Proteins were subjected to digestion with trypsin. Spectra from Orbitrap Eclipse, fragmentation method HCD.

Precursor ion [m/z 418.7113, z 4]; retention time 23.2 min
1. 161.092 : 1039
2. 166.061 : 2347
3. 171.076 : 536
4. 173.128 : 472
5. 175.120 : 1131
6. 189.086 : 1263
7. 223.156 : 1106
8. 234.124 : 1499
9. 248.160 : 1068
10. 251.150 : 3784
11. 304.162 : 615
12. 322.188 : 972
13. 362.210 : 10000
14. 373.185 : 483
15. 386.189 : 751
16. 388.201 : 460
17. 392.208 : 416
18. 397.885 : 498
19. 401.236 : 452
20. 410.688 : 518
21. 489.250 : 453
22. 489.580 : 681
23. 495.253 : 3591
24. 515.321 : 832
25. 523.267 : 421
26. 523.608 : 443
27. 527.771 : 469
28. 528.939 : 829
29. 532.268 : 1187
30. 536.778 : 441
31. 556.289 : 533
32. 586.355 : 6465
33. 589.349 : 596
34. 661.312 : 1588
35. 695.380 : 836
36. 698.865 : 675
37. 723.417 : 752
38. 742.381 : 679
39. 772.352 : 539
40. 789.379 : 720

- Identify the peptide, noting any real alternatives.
  STSERPPKQEDLER
Confidence in the match: 0.99

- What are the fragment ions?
  - 495.253: y12(3+)
- 661.312: y5
- 189.086: b2
- 532.268: y4
- 175.120: y1
- 161.092: a2
- 528.939: y13(3+)
- 386.189: y6-H2O(2+)
- 789.379: y6
- 742.381: y12(2+)
- 698.865: y11(2+)
- 304.162: y2
- 772.352: y6-NH3
- 171.076: b2-H2O
- 556.289: y9(2+)
- 373.185: int. SER
Likely interfering peptide: IHAGPITK [z=2] - y2 248.160, b2 251.150, b3 322.188, y5 515.321, y6 586.355, b6 589.349, y7 723.417